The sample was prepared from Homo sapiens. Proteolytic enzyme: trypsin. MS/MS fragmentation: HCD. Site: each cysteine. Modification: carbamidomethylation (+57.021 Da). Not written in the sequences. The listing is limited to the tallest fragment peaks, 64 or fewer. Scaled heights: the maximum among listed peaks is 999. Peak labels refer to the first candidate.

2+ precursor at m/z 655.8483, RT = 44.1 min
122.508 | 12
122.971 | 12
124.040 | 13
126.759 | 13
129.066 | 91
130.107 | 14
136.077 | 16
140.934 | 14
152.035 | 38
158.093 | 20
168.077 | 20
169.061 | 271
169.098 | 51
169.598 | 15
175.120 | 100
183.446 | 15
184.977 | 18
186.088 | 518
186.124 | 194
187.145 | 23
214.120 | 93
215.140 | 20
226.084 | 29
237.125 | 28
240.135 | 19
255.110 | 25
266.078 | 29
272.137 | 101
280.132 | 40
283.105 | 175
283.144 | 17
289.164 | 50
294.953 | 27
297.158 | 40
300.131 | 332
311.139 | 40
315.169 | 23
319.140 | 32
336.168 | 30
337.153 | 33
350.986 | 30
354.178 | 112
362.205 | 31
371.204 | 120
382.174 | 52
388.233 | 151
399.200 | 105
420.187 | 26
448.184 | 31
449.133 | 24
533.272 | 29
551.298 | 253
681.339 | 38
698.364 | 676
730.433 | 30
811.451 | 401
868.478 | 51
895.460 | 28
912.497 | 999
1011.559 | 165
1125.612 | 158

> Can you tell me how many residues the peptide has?
11 residues long.

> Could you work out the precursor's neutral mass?
Neutral mass = 2 × (m/z − 1.00728) = 1309.682 Da.

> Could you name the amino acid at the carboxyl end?
That is arginine (R).

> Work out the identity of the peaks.
175.120 is y1; 289.164 is y2; 388.233 is y3; 551.298 is y4; 698.364 is y5; 811.451 is y6; 912.497 is y7; 1011.559 is y8; 1125.612 is y9; 186.088 is b2; 300.131 is b3; 399.200 is b4; 371.204 is y3-NH3; 681.339 is y5-NH3; 168.077 is b2-H2O; 169.061 is b2-NH3; 283.105 is b3-NH3; 382.174 is b4-NH3; 158.093 is a2; 272.137 is a3; 186.124 is int NV-CO; 187.145 is int TI-CO; 214.120 is int NV; 215.140 is int TI; 283.144 is int FY-CO; 297.158 is int NVT-H2O; 311.139 is int FY; 315.169 is int NVT; 136.077 is immonium Y

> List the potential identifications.
GQNVTIFYVNR (confidence 99%)

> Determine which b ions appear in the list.
b2, b3 and b4.

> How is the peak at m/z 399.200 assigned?
The signal at m/z 399.200 is annotated b4: the first 4 residues (GQNV), charge 1+.

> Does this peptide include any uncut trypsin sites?
It has none.